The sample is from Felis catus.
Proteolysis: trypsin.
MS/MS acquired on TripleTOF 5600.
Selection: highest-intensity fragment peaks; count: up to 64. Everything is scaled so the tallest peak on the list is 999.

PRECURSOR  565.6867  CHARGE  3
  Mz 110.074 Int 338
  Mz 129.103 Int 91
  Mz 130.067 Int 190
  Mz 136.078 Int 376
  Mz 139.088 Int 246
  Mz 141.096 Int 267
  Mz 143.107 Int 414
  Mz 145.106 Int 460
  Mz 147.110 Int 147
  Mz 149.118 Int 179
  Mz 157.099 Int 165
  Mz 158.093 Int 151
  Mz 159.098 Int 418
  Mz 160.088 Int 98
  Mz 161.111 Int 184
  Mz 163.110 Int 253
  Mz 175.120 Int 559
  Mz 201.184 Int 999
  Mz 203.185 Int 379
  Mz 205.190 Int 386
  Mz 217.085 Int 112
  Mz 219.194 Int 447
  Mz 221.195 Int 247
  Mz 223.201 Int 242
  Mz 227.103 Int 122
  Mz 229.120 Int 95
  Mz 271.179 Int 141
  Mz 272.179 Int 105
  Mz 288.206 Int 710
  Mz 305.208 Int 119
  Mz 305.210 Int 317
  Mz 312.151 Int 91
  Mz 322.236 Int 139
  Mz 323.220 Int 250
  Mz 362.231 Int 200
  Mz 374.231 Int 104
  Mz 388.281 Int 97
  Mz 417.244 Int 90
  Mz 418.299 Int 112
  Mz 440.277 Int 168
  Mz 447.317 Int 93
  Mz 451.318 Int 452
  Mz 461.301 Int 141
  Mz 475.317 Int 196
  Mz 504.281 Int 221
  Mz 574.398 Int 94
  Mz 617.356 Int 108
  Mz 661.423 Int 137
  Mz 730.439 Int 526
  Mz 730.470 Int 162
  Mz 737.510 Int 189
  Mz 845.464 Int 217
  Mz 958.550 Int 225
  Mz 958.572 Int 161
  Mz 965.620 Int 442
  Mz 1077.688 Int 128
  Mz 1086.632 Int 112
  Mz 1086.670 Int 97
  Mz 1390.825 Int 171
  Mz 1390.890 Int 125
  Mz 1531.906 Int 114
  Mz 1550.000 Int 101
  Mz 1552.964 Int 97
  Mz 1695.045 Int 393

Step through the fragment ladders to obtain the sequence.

Neutral mass 1694.038 Da (precursor m/z 565.6867, 3+).

y series (read from the C-terminus; start 19.018, water plus a proton):
y1 175.120: +156.102 = R
y2 288.206: +113.086 = L/I
y3 417.244: +129.038 = E
y4 504.281: +87.037 = S
y5 617.356: +113.075 = L/I
y6 730.439: +113.083 = L/I
y7 845.464: +115.025 = D
y8 958.550: +113.086 = L/I
Whole peptide (MH+) minus the last y ion: 736.50 = K(+304.21) with the terminal +304.21

The b series goes from the N-terminus, and its starting value is a proton (1.007):
b1 737.510: +736.503 = K(+304.21) with the terminal +304.21
b3 965.620: +228.110 = tentatively D + L/I, or E + V, or M + P, order unknown

The peptide matched here is [iTRAQ8plex]-K[iTRAQ8plex]LDLISELR; its mass is calculated as 1694.055 Da. The steps do not tell L from I, so the letters chosen there are not shown by the ladders.

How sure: 90%
Interpreted peaks: 288.206 (y2) | 175.120 (y1) | 730.439 (y6) | 965.620 (b3) | 1695.045 (precursor) | 305.210 (tag ion) | 958.550 (y8) | 504.281 (y4) | 845.464 (y7) | 737.510 (b1) | 1390.825 (b7-NH3) | 158.093 (y1-NH3) | 271.179 (y2-NH3) | 617.356 (y5) | 417.244 (y3)